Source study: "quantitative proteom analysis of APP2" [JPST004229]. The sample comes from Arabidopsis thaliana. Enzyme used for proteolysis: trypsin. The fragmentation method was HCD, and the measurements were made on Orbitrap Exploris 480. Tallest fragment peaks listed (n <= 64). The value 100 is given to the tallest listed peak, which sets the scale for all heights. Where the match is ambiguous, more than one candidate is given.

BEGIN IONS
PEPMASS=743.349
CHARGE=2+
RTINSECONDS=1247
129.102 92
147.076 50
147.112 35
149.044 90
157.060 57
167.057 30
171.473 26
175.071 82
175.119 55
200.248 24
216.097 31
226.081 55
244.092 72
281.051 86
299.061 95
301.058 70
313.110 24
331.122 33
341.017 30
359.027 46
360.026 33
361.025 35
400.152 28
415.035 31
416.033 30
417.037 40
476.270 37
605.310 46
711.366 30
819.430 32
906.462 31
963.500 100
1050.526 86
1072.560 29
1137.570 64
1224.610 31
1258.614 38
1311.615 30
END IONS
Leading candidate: SSSSSSGSTLEETVK (0.99)
Elemental formula: C58H100N16O29; Calculated monoisotopic mass: 1484.6842 Da; Explained intensity: 48%; Backbone bonds with an ion: 10 of 14; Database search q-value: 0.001; Neutral mass: 1484.683 Da; Cleavage: one end was not made by the enzyme; Order not shown by the fragments: T9-L10, E12-V14
Peak labels: 147.112: y1; 476.270: y4; 605.310: y5; 819.430: y7; 906.462: y8; 963.500: y9; 1050.526: y10; 1137.570: y11; 1224.610: y12; 1311.615: y13; 175.071: b2; 129.102: y1-H2O; 157.060: b2-H2O; 244.092: b3-H2O; 331.122: b4-H2O; 147.076: a2